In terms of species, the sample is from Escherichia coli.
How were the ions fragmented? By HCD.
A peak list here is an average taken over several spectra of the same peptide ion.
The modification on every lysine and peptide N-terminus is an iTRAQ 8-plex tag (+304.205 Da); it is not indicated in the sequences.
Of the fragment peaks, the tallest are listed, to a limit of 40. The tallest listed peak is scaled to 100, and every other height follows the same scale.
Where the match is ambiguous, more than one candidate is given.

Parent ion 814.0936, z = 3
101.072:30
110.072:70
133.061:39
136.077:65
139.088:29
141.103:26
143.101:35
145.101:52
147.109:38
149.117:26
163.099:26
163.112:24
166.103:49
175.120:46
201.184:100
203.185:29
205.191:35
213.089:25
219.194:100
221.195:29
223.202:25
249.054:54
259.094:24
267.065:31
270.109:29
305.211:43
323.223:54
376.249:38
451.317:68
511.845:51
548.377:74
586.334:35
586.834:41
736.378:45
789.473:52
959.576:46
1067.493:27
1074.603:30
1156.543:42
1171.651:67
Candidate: SQSEFDSALPN(deam)GIGLAPYLR (0.90)
Mods: deamidation on N11 | Source protein: HTH-type transcriptional regulator RpiR (rpiR, P0ACS7) | Species: Escherichia coli | Residues the ladder does not order: S1-E4, F5-A8, G12-I13, G14-L19
Explained peaks:
101.072:30 "imm. Q"
110.072:70 "?"
133.061:39 "?"
136.077:65 "imm. Y"
139.088:29 "?"
141.103:26 "?"
143.101:35 "?"
145.101:52 "?"
147.109:38 "?"
149.117:26 "?"
163.099:26 "?"
163.112:24 "?"
166.103:49 "?"
175.120:46 "y1"
201.184:100 "?"
203.185:29 "?"
205.191:35 "?"
213.089:25 "?"
219.194:100 "?"
221.195:29 "?"
223.202:25 "?"
249.054:54 "?"
259.094:24 "?"
267.065:31 "?"
270.109:29 "internal PN(deam)G"
305.211:43 "cleaved tag"
323.223:54 "?"
376.249:38 "?"
451.317:68 "?"
511.845:51 "?"
548.377:74 "?"
586.334:35 "y11 2+"
586.834:41 "y11 2+ isotope"
736.378:45 "b4"
789.473:52 "y7"
959.576:46 "y9"
1067.493:27 "b7-H2O"
1074.603:30 "y10"
1156.543:42 "b8"
1171.651:67 "y11"